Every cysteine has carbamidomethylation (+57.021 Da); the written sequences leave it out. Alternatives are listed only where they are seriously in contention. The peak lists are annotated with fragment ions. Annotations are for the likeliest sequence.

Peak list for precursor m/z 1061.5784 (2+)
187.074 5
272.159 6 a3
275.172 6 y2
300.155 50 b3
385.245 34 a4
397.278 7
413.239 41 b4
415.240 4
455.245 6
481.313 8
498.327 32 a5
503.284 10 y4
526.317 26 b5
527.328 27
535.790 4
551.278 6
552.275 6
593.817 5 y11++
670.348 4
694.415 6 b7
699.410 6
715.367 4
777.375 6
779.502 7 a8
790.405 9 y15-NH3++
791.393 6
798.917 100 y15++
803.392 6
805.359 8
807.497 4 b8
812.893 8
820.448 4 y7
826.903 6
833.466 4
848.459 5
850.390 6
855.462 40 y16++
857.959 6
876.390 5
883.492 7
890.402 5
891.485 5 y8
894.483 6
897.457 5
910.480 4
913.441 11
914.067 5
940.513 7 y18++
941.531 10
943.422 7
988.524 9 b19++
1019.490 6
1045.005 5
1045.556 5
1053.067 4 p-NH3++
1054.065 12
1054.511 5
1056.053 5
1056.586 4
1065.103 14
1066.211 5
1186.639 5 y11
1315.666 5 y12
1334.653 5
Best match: LEGIIPAIESAHAFAVLDQK
Assignment confidence: 0.99
Mods: none | Calculated mass: 2121.1470 Da | Mass error: -2.2 ppm | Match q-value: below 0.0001 | Protein match: Tryptophan synthase beta chain (trpB, A0ABY0LUY4) | Observed mass: 2121.142 Da

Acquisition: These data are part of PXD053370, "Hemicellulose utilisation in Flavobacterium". The specimen is from Flavobacterium sp. F52. Proteins were digested with trypsin. Measurements were performed with Orbitrap Fusion as the instrument.